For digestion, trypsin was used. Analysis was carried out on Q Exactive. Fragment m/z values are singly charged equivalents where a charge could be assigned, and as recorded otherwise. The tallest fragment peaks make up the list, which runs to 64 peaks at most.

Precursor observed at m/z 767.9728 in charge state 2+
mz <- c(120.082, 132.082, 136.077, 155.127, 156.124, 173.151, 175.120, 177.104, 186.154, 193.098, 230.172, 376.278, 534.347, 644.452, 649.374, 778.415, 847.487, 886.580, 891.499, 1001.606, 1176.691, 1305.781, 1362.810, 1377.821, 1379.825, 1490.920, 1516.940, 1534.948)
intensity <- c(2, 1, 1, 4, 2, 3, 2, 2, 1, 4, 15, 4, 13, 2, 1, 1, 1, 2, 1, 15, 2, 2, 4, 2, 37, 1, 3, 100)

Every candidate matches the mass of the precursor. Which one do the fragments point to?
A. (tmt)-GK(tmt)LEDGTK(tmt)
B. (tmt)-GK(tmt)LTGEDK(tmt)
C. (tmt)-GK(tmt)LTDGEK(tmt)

Select A ((tmt)-GK(tmt)LEDGTK(tmt)). The b and y ion matches total 8 for A, 4 for B and 4 for C.

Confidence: 99%
Identified fragments:
whole tag	230.172
y1	376.278
y3	534.347
b2	644.452
y4	649.374
y5	778.415
b4	886.580
y6	891.499
b5	1001.606
prec	1534.948